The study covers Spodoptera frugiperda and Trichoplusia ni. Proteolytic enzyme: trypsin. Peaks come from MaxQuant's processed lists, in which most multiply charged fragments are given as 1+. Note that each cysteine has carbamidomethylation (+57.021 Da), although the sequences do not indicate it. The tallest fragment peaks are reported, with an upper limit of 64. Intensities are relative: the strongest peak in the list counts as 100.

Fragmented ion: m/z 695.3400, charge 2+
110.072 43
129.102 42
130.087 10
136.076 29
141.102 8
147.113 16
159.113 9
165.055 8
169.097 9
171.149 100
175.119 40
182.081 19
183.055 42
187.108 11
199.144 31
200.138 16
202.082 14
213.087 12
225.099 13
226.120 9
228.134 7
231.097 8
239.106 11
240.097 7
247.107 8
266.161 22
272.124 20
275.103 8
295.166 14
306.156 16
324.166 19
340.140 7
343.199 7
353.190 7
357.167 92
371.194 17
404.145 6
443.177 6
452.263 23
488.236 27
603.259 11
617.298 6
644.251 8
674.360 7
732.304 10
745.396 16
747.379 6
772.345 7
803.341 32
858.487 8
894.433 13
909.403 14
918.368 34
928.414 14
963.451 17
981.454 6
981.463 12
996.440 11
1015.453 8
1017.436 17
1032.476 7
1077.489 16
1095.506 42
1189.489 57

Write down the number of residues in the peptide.
12 amino acid residues.

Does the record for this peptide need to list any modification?
No, none to report.

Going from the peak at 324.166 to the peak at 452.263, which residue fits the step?
The difference is 128.097, which corresponds to lysine (K), residue mass 128.095.

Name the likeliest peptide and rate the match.
VSHKPDTESNLY
ID confidence: fairly high, 90%
Could also be: none in contention

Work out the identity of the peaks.
110.072 = imm. H, 136.076 = imm. Y, 159.113 = a2, 169.097 = b2-H2O, 182.081 = y1, 187.108 = b2, 295.166 = y2, 306.156 = b3-H2O, 324.166 = b3, 443.177 = int(PDTE), 452.263 = b4, 644.251 = int(PDTESN), 747.379 = b7-H2O, 894.433 = b8, 963.451 = b9-H2O, 981.463 = b9, 1077.489 = b10-H2O, 1095.506 = b10

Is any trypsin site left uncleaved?
No site was missed.